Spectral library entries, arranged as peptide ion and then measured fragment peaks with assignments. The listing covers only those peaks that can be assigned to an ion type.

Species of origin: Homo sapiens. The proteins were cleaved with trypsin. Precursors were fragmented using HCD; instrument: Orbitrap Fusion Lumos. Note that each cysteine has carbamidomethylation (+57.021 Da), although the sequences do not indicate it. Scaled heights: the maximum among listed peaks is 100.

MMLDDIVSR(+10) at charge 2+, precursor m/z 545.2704
185.1276 28 <y1>
235.0933 39 <a2>
263.0887 19 <b2>
484.3123 15 <y4>
599.3381 25 <y5>
714.3676 53 <y6>
827.4517 100 <y7>
958.4964 40 <y8>
Probability correct: 99%

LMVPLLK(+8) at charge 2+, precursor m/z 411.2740
137.1161 16 <y1-18>
155.1274 13 <y1>
169.1332 99 <int(VP-28)>
183.1487 14 <int(PL-28)>
197.1281 11 <int(VP)>
211.1435 43 <int(PL)>
217.1366 91 <a2>
245.1313 32 <b2>
250.2013 7 <y2-18>
268.2105 42 <y2>
310.2116 11 <int(VPL)>
324.2282 29 <int(PLL)>
328.1696 7 <int(MVP)>
381.2968 6 <y3>
423.2992 8 <int(VPLL)>
478.3485 100 <y4>
577.4165 59 <y5>
708.4584 24 <y6>
Probability correct: 99%

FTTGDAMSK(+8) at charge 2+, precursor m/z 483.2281
120.0809 88 <imm F>
137.1167 20 <y1-18>
155.1273 18 <y1>
221.1290 55 <a2>
231.1133 15 <b2-18>
242.1595 21 <y2>
249.1240 22 <b2>
345.1418 11 <int(TGDA)>
373.2013 15 <y3>
444.2376 21 <y4>
616.2861 29 <y6>
699.3273 10 <y7-18>
717.3345 100 <y7>
818.3821 40 <y8>
Probability correct: 99%

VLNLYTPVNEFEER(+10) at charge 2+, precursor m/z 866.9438
120.0807 3 <imm F>
136.0757 7 <imm Y>
185.1274 7 <y1>
185.1650 16 <a2>
200.1395 14 <int(LN-28)>
213.1600 17 <b2>
228.1346 17 <int(LN)>
314.1707 6 <y2>
327.2035 44 <b3>
341.2195 6 <int(LNL)>
391.1992 8 <int(NLY)>
412.2930 7 <a4>
440.2875 8 <b4>
492.2462 2 <int(NLYT)>
515.2499 4 <y8(2+)>
590.2827 5 <y4>
719.3231 3 <y5>
833.3709 8 <y6>
932.4353 4 <y7>
1011.4778 4 <y8-18>
1029.4899 100 <y8>
1112.5248 3 <y9-18>
1130.5370 67 <y9>
1275.5908 7 <y10-18>
1293.5988 63 <y10>
1406.6844 12 <y11>
1503.7078 3 <y12-17>
1520.7275 10 <y12>
1521.7291 10 <y12 iso1>
Probability correct: 99%

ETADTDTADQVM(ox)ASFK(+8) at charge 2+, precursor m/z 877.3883
155.1266 25 <y1>
187.0709 32 <int(AD)>
203.1022 30 <a2>
213.0869 68 <b2-18>
217.0816 36 <int(DT)>
231.0971 25 <b2>
270.1085 27 <int(TAD-18)>
284.1245 39 <b3-18>
288.1188 30 <int(TAD)>
302.1954 34 <y2>
389.2293 41 <y3>
399.1517 33 <b4-18>
460.2664 54 <y4>
500.2009 49 <b5-18>
543.3034 36 <y5-64>
607.3011 83 <y5>
706.3701 44 <y6>
834.4281 46 <y7>
885.4577 58 <y8-64>
949.4561 94 <y8>
956.4935 50 <y9-64>
1020.4906 100 <y9>
1057.5436 55 <y10-64>
1121.5397 96 <y10>
1172.5686 53 <y11-64>
1236.5701 83 <y11>
1337.6132 46 <y12>
1452.6459 48 <y13>
Probability correct: 99%